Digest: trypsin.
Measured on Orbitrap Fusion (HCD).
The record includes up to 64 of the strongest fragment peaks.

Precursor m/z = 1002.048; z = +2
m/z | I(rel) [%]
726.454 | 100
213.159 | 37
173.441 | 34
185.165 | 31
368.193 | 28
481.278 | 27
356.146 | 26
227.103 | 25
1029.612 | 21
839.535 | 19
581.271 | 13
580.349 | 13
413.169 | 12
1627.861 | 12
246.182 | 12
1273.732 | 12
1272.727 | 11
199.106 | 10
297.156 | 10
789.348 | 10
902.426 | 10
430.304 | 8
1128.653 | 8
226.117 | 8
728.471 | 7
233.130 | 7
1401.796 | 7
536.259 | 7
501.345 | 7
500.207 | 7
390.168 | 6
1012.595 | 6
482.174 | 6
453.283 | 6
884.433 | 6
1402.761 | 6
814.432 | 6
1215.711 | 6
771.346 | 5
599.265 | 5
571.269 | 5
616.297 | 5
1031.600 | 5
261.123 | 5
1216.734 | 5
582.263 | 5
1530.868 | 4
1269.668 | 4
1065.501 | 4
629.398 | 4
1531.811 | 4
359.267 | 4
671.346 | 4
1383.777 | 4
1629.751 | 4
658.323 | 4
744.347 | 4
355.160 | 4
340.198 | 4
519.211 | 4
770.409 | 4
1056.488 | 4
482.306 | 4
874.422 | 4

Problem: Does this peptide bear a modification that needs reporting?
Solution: Yes. Modification list: oxidation to kynurenine on W10.

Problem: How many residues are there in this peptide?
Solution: 19 residues.

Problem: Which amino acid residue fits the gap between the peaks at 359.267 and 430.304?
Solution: The gap comes to 71.037. The residue that fits is alanine (A), residue mass 71.037.

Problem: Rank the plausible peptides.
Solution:
- LVYPEEGSVW[Trp->Kynurenin]LPGAAAIVK	0.90

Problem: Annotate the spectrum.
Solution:
185.165,a2
199.106,int PE-CO
213.159,b2
226.117,int PGA
227.103,int PE
233.130,int YP-CO
246.182,y2
261.123,int YP
297.156,int PGAA
356.146,int PEE
359.267,y3
368.193,int PGAAA
390.168,int YPE
413.169,int PEEG
430.304,y4
481.278,int PGAAAI
501.345,y5
519.211,int YPEE
599.265,int PEEGSV
629.398,y7
726.454,y8
814.432,y16(2+)
839.535,y9
1012.595,y10-NH3
1029.612,y10
1215.711,y12
1272.727,y13
1273.732,y13 M+1
1383.777,y14-H2O
1627.861,y16

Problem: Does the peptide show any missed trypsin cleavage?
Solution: No, none.